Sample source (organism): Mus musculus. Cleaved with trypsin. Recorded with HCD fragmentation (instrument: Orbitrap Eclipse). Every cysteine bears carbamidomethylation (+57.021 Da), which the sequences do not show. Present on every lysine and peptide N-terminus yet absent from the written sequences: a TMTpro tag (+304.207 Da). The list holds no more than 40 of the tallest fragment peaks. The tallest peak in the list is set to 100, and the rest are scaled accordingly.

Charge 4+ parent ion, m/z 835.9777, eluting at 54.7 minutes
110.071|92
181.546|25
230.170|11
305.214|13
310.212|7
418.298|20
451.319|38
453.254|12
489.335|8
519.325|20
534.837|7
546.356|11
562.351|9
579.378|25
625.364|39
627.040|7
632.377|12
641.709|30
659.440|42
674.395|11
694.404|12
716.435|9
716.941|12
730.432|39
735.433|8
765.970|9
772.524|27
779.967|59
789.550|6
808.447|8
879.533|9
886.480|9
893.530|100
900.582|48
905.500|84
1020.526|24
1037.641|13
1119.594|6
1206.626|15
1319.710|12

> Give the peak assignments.
110.071 (Imm-H), 305.214 (cleaved tag), 310.212 (internal PIV), 418.298 (b1), 451.319 (y1), 453.254 (y5++), 489.335 (b2), 519.325 (b7++), 546.356 (b3), 562.351 (y2-NH3), 579.378 (y2), 625.364 (b9++), 641.709 (b15+++), 659.440 (b4), 674.395 (internal PIVINH), 694.404 (y3), 730.432 (b11++), 772.524 (b5), 779.967 (b12++), 808.447 (y4), 893.530 (b14++), 900.582 (b6), 905.500 (y5), 1020.526 (y6), 1037.641 (b7), 1119.594 (y7), 1206.626 (y8), 1319.710 (y9)

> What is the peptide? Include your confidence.
LAGLLQHPDPIVINHVISVDPNDQK - confident

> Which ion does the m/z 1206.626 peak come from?
m/z 1206.626: y8, the last 8 residues (SVDPNDQK), charge 1+.

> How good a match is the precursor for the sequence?
Theory gives m/z 835.9773; the error is then +0.5 ppm.